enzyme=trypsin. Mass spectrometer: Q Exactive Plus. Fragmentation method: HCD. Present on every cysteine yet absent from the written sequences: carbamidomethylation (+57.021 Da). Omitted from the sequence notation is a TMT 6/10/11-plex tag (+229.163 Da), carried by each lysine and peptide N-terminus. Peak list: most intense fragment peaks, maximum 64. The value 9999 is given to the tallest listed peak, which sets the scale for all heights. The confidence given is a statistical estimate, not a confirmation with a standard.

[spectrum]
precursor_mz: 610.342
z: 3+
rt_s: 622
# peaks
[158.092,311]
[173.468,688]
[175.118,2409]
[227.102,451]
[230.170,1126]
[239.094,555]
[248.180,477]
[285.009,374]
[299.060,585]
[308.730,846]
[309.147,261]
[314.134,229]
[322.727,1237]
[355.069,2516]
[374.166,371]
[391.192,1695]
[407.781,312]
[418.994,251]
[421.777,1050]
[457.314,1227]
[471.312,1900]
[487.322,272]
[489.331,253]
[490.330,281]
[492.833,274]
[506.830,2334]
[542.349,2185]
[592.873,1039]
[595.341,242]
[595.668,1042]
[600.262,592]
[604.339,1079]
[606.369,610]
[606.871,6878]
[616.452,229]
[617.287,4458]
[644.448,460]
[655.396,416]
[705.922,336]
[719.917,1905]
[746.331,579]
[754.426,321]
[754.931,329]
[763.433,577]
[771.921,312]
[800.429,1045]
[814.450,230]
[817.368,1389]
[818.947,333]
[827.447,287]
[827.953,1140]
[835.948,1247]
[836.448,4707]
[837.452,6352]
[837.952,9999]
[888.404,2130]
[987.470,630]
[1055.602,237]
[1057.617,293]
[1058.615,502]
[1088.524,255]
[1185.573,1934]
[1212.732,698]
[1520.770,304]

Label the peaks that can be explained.
175.12 (y1+ +R), 391.19 (y3+ +SE), 617.29 (y5+ +PE), 309.15 (y5++), 746.33 (y6+ +E), 817.37 (y7+ +A), 888.40 (y8+ +A), 987.47 (y9+ +V), 1088.52 (y10+ +T), 1185.57 (y11+ +P), 771.92 (y12++ +K), 644.45 (b2+ +GK), 322.73 (b2++), 421.78 (b4++ +PT), 471.31 (b5++ +V), 506.83 (b6++ +A), 542.35 (b7++ +A), 1212.73 (b8+ +E), 606.87 (b8++), 655.40 (b9++ +P), 719.92 (b10++ +E), 763.43 (b11++ +S), 827.95 (b12++ +E), 158.09 (y1-NH3+), 374.17 (y3-NH3+), 600.26 (y5-NH3+), 754.43 (b11-H2O++), 818.95 (b12-H2O++), 616.45 (a2+), 604.34 (parent-H2O+++), 227.10 (EP internal), 314.13 (PES internal), 230.17 (tag ion), 754.93 (b11-H2O++ 13C)

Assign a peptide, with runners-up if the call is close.
1. GKPTVAAEPESER, probability 99%